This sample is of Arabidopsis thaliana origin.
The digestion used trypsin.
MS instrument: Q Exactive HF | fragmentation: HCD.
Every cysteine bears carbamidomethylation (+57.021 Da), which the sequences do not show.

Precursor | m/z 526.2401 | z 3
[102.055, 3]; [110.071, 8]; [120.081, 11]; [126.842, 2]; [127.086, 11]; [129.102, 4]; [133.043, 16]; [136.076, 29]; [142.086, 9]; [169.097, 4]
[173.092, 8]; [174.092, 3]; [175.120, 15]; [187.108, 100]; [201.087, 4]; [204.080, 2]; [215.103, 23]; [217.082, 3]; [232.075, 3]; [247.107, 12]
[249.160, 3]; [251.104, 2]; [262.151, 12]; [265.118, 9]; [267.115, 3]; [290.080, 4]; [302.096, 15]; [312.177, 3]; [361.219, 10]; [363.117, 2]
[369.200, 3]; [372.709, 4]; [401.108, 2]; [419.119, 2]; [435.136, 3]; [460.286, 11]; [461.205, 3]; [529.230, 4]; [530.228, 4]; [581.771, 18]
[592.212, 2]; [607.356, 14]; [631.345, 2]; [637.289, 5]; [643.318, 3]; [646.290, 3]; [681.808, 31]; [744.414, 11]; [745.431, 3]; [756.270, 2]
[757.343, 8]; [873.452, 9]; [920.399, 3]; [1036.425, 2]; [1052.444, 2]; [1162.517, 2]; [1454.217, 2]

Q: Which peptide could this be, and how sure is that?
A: DVAECEEHFVVSR [99%]

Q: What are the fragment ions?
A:
102.055 → imm(E)
110.071 → imm(H)
120.081 → imm(F)
133.043 → imm(C(cam))
173.092 → int AE-CO
175.120 → y1
187.108 → a2
201.087 → int AE
215.103 → b2
262.151 → y2
290.080 → int EC
361.219 → y3
372.709 → y6²⁺
460.286 → y4
581.771 → y9²⁺
607.356 → y5
637.289 → y10-H2O²⁺
646.290 → y10²⁺
681.808 → y11²⁺
744.414 → y6
873.452 → y7
1162.517 → y9
Likely co-fragmented peptide: EYCAMYDICGHR/3 at m/z 525.54, with y2 312.177, y3 369.200, y4 529.230, y6 757.343, y7 920.399